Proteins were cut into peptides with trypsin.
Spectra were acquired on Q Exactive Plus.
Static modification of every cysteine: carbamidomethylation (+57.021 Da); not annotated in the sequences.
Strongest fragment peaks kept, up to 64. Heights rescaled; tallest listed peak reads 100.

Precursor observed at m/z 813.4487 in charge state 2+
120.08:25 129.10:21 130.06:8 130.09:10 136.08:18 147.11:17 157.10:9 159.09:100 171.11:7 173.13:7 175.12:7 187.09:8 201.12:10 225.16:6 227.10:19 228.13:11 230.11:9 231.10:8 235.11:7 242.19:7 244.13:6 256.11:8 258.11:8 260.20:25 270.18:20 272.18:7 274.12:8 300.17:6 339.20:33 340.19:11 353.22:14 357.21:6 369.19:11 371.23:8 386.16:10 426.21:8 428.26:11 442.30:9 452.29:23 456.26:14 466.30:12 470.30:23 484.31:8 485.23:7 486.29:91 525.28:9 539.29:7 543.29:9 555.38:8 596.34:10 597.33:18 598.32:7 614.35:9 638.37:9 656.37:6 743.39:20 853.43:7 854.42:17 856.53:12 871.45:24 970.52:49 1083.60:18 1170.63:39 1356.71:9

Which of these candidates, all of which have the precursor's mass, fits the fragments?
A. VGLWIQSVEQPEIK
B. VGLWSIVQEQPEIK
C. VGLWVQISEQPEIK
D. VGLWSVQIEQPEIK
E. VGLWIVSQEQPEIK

Candidate B. Ion matches (b and y): 10 for A, 15 for B, 10 for C, 12 for D and 11 for E.

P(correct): 99%
Fragment matches: 147.11: y1, 260.20: y2, 486.29: y4, 614.35: y5, 743.39: y6, 871.45: y7, 970.52: y8, 1083.60: y9, 1170.63: y10, 1356.71: y11, 157.10: b2, 270.18: b3, 456.26: b4, 543.29: b5, 656.37: b6, 130.09: y1-NH3, 371.23: y3-H2O, 596.34: y5-H2O, 597.33: y5-NH3, 853.43: y7-H2O, 854.42: y7-NH3, 525.28: b5-H2O, 638.37: b6-H2O, 129.10: a2, 242.19: a3, 428.26: a4, 171.11: internal-GL, 173.13: internal-SI-CO, 201.12: internal-SI, 227.10: internal-PE, 228.13: internal-VQ, 230.11: internal-QE-CO, 256.11: internal-WS-H2O, 258.11: internal-QE, 274.12: internal-WS, 340.19: internal-PEI, 386.16: internal-QEQ, 485.23: internal-VQEQ, 159.09: imm(W)